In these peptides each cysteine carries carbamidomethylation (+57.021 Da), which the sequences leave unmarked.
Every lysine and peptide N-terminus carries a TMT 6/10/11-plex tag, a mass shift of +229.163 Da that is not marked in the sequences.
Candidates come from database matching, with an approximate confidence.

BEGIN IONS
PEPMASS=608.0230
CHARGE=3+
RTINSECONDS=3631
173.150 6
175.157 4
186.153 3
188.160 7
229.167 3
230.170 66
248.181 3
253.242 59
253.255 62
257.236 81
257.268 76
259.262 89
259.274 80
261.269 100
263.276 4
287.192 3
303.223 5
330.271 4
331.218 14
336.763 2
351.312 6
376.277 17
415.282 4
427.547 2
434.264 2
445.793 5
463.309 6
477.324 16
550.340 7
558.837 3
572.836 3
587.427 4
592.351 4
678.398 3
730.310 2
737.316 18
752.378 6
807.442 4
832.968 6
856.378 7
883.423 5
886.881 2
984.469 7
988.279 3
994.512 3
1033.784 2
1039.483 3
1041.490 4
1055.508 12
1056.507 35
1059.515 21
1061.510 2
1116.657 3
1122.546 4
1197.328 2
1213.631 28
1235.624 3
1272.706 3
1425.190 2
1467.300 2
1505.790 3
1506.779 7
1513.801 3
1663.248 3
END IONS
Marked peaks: 376.277 [y1 +K] | 463.309 [y2 +S] | 550.340 [y3 +S] | 678.398 [y4 +Q] | 807.442 [y5 +E] | 1122.546 [y8 +EGE] | 1235.624 [y9 +I] | 587.427 [b1 +K] | 415.282 [b3++ +IE] | 572.836 [b6++ +GEE] | 230.170 [cleaved tag]
Best candidate: KIEGEEQSSK
Posterior probability: 0.90
Mass error: +1.1 ppm; Backbone bonds with an ion: 8 of 9; Taxon: Mytilus galloprovincialis; Neutral mass: 1821.047 Da; Order not shown by the fragments: G4-E5

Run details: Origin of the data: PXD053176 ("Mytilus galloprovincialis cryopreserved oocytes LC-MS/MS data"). Species sampled: Mytilus galloprovincialis. Conditions of this sample: material: oocytes; multiplexed conditions: seawater control, DMSO 1.5 M, ethylene glycol 1.5 M, each cryoprotectant with flash freezing or monitored slow freezing; fraction: 4. Digest: trypsin. Instrument for these spectra: LTQ Orbitrap Elite.